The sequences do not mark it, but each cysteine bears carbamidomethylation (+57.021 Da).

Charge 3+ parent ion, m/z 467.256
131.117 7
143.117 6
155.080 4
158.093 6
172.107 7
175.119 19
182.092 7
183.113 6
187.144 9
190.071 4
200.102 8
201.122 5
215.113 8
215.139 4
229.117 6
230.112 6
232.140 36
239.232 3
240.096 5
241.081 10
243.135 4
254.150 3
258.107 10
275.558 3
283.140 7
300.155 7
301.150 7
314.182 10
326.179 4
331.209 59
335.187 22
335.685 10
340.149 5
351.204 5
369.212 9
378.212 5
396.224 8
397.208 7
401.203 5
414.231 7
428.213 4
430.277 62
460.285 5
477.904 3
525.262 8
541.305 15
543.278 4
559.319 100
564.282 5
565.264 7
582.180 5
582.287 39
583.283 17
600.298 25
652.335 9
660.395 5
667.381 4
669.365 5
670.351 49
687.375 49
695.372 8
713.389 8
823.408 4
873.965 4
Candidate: QATLEGLQEVVGR [99%]
Elemental formula: C59H102N18O21; Bond coverage: 11 of 12; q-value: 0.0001; From protein: EMILIN-1 (EMILIN1, Q9Y6C2); Position in protein: 529-541; Measured neutral mass: 1398.746 Da; Order not fixed by the main ion series: Q1-A2
Peak assignments: {"y5": 559.319, "y4": 430.277, "y3": 331.209, "y6-NH3": 670.351, "y6": 687.375, "b6-H2O": 582.287, "y2": 232.140, "b6": 600.298, "y6-H2O++": 335.187, "y1": 175.119, "y5-H2O": 541.305, "y3-NH3": 314.182, "int QE": 258.107, "int TL-CO": 187.144, "b7-H2O": 695.372, "b2": 200.102, "b5-H2O": 525.262, "y2-NH3": 215.113, "b7": 713.389, "b4-H2O": 396.224, "b3-H2O": 283.140, "b2-H2O": 182.092, "b3": 301.150, "b4": 414.231, "a2": 172.107, "int LEG": 300.155, "b4-NH3": 397.208, "int EV": 229.117, "int QE-CO": 230.112, "y1-NH3": 158.093, "int TLEG": 401.203, "int EV-CO": 201.122, "int QE-H2O": 240.096, "y6-H2O": 669.365, "int EGLQ": 428.213, "b5": 543.278, "int TL": 215.139, "int LE": 243.135}

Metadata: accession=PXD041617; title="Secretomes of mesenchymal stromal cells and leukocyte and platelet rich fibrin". Source organism: Homo sapiens. Experimental condition: material: L-PRF conditioned medium; extract: conditioned medium, 3 kDa ultrafiltration. Protease: trypsin. Data were collected with HCD fragmentation on LTQ Orbitrap Elite.